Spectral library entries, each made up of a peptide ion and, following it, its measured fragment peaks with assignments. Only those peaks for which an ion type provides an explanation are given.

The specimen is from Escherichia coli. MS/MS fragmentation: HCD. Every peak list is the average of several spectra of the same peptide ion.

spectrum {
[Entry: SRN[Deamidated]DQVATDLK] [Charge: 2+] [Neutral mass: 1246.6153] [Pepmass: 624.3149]
m/z  rel_int  Annotation
101.0705  4  imm(Q)
101.1068  3  imm(K)
129.1014  53  y1-H2O
129.1110  3  imm(R)
130.0855  31  y1-NH3
147.1119  64  y1
217.0812  4  int(TD)
227.1137  12  b2-NH3
242.1859  8  y2-H2O
244.1404  14  b2
260.1966  74  y2
270.1079  5  int(ATD-H2O)
288.1184  4  int(ATD)
351.1648  4  b6 2+
359.1668  34  b3
375.2235  10  y3
386.6824  5  b7 2+
428.2004  3  b8-H2O 2+
437.2056  2  b8 2+
474.1941  14  b4
476.2713  9  y4
485.7139  4  b9-H2O 2+
494.7204  4  b9 2+
547.3104  9  y5
602.2473  8  b5
646.3757  2  y6
673.3266  6  a6
701.3207  16  b6
744.3631  4  a7
772.3582  13  b7
774.4366  4  y7
845.4105  3  a8
855.3947  3  b8-H2O
873.4046  6  b8
889.4639  14  y8
970.4204  3  b9-H2O
988.4321  100  b9
1004.4902  7  y9
1073.5114  2  a10
1101.5166  16  b10
}
Reliability: 99%

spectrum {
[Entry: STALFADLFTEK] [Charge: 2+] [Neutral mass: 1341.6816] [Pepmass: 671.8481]
m/z  rel_int  Annotation
120.0790  64  imm(F)
129.1009  20  y1-H2O
147.1120  9  y1
157.1322  17  int(AL-CO)
161.0905  12  a2
171.0741  52  b2-H2O
185.1268  11  int(AL)
187.0695  8  int(AD)
189.0858  17  b2
242.1105  100  b3-H2O
260.1200  26  b3
261.1560  12  int(LF)
300.1544  12  int(ADL)
334.1389  12  int(FAD)
345.2112  8  a4
373.2064  13  b4
377.1985  28  y3
524.2678  10  y4
637.3499  21  y5
752.3745  20  y6
823.4092  54  y7
970.4751  68  y8
1083.5474  18  y9
1154.5879  15  y10
}
Reliability: 99%

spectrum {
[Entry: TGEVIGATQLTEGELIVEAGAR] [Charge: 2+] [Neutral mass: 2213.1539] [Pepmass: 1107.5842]
m/z  rel_int  Annotation
159.0769  30  b2
175.1197  34  y1
286.1409  24  int(GEV)
288.1177  100  b3
303.1760  17  y3
359.1943  23  a4
387.1883  70  b4
503.2599  30  y5
602.3294  36  y6
1014.5598  54  y10
1143.5996  32  y11
1244.6421  74  y12
1357.7330  42  y13
1586.8400  32  y15
1714.8878  54  y17
}
Reliability: 99%

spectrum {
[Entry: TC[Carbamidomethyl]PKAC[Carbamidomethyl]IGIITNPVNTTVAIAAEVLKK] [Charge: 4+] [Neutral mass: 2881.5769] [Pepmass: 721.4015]
m/z  rel_int  Annotation
197.1301  28  int(PV)
200.1402  8  int(KA)
201.0888  15  int(AE)
201.1245  12  int(TV)
212.1045  10  int(NP)
213.1612  5  int(VL)
215.1405  15  int(IT)
226.1562  15  int(PK)
242.1875  7  int(LK)
275.2096  13  y2
300.1575  12  int(AEV)
329.1843  6  int(ITN)
371.1944  6  int(AAEV)
388.2946  10  y3
471.8060  5  y9 2+
487.3629  10  y4
518.6502  19  y15 3+
616.4061  11  y5
679.4111  24  y13 2+
687.4456  29  y6
728.9451  10  y14 2+
758.4837  56  y7
768.4657  11  y15-H2O 2+
768.9620  13  y15-NH3 2+
777.4716  100  y15 2+
825.9842  7  y16-NH3 2+
834.4944  18  y16 2+
871.5740  31  y8
885.0144  16  y17 2+
942.6042  67  y9
1041.6753  32  y10
1142.7231  25  y11
1243.7695  18  y12
1340.7931  6  y13-NH3
1357.8148  36  y13
}
Reliability: 99%